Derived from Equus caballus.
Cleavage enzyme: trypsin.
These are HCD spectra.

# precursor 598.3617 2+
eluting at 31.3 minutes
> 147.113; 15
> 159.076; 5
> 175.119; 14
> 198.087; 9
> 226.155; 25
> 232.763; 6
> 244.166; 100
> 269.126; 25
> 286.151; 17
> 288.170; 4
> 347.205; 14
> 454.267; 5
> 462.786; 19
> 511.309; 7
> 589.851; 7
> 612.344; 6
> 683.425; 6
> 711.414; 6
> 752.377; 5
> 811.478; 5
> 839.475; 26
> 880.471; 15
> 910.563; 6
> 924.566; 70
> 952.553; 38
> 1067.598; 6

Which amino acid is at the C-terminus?
Lysine, symbol K.

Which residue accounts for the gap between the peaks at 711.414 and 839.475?
The gap comes to 128.061. The residue that fits is glutamine (Q), residue mass 128.059.

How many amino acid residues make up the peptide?
Residue count: 10.

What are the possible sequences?
1. ERPTKVQLPK (near certain, 99%)

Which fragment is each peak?
y1 +K at 147.113 | y2 +P at 244.166 | y8 at 910.563 | b2 +ER at 286.151 | b5 +PTK at 612.344 | b6 +V at 711.414 | b7 +Q at 839.475 | b8 +L at 952.553 | y2-H2O at 226.155 | b2-NH3 at 269.126 | b6-H2O 2+ at 347.205 | a7 at 811.478 | a8 at 924.566 | prec-NH3 2+ at 589.851

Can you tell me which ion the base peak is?
The identity of the m/z 244.166 peak is y2: the last 2 residues (PK), charge 1+.